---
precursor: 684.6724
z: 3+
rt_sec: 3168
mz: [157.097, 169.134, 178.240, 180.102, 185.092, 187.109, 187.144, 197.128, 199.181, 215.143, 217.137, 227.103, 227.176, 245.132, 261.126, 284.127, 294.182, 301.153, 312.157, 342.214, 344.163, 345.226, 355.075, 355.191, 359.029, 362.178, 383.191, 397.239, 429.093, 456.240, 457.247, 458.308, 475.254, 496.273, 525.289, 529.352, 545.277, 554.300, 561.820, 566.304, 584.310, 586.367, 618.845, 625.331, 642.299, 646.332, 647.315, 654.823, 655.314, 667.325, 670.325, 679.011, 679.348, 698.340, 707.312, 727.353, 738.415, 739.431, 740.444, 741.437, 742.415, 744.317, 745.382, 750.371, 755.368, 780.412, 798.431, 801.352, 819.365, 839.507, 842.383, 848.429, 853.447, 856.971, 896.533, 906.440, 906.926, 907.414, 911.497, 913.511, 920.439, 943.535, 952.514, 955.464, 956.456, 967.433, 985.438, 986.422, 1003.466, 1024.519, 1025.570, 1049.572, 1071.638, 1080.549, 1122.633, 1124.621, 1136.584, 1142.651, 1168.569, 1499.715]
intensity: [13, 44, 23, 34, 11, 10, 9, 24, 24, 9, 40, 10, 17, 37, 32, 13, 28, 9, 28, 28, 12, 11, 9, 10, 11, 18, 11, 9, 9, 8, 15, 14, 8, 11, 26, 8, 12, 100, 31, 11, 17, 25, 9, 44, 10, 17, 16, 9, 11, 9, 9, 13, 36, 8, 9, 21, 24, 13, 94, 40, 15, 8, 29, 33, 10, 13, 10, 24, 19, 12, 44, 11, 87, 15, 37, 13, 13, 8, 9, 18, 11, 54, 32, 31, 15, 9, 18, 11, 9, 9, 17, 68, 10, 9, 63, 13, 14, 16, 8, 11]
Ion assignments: 554.30 is y4; 853.45 is y7; 1049.57 is y9; 625.33 is y5; 952.51 is y8; 261.13 is b2; 294.18 is y2; 312.16 is PVD internal; 525.29 is y9 2+; 801.35 is b8-H2O; 738.42 is y6; 197.13 is b2-CH4SO; 819.37 is b8; 362.18 is b3; 985.44 is b10-H2O; 647.32 is b6; 457.25 is y3; 1136.58 is y10; 344.16 is b3-H2O; 744.32 is b7-H2O; 475.25 is b4; 698.34 is b7-CH4SO
Leading candidate: LM[Oxidation]TLGDDGPSPVDIAPYFK
Assignment confidence: 0.99
Chemical formula: C93H142N20O30S
Calculated mass: 2050.9921 Da
Share of listed intensity explained: 32%
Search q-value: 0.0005
Residues whose order the peaks leave open: L1-M2, G5-D6, D7-G8, F18-K19
Likely co-fragmented peptide: GAATTTVITLPEGVGPGAIIGR (3+), giving 301.15 is b4; 345.23 is y3; 458.31 is y4; 586.37 is y6; 740.44 is y8; 839.51 is y9; 896.53 is y10; 1122.63 is y12

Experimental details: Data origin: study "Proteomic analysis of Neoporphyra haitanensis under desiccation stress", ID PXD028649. The analysed material came from Pyropia haitanensis. Sample conditions: material: thalli; treatment: desiccation to 5% relative water content. Proteins were subjected to digestion with trypsin. Spectra were acquired by HCD fragmentation; the instrument was Orbitrap Fusion Lumos.